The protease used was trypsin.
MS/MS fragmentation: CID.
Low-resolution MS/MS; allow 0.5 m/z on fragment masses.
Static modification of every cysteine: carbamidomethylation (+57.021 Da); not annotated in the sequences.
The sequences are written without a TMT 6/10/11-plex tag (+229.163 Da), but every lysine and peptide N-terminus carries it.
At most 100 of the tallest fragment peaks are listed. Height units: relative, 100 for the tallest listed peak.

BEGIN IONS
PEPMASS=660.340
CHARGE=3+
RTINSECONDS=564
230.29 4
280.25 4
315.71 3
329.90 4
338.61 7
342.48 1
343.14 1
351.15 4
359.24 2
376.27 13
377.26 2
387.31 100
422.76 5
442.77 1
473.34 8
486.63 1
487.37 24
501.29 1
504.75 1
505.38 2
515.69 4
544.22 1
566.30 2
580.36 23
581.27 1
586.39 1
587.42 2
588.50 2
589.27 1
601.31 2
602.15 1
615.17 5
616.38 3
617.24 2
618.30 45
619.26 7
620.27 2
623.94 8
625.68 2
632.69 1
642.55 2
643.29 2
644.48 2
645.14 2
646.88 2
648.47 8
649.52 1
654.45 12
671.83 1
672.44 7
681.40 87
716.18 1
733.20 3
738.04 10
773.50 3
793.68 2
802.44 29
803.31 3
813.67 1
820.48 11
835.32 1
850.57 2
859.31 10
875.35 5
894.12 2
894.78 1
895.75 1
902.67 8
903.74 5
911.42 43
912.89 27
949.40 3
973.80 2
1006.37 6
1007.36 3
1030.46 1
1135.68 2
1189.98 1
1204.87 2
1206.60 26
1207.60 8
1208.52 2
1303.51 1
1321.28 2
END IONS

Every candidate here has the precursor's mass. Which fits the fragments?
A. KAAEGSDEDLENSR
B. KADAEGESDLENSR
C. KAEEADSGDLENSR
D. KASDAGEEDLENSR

The answer is B.

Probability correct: 0.99
Fragment ions:
329.90,b(2)^2+
359.24,y(3)-17
376.27,y(3)
377.26,y(3) M+1
387.31,b(3)^2+
422.76,b(4)^2+
487.37,b(5)^2+ or y(4)-18
580.36,b(7)^2+
587.42,b(1)
601.31,y(5)-17
618.30,y(5)
619.26,y(5) M+1
623.94,b(8)^2+
654.45,precursor-18^3+
672.44,b(9)-18^2+
681.40,b(9)^2+
738.04,b(10)^2+
773.50,b(3)
802.44,b(11)^2+ or y(7)-18
820.48,y(7)
859.31,b(12)^2+
949.40,y(8)
1006.37,y(9)
1007.36,y(9) M+1
1135.68,y(10)
1206.60,y(11)
1207.60,y(11) M+1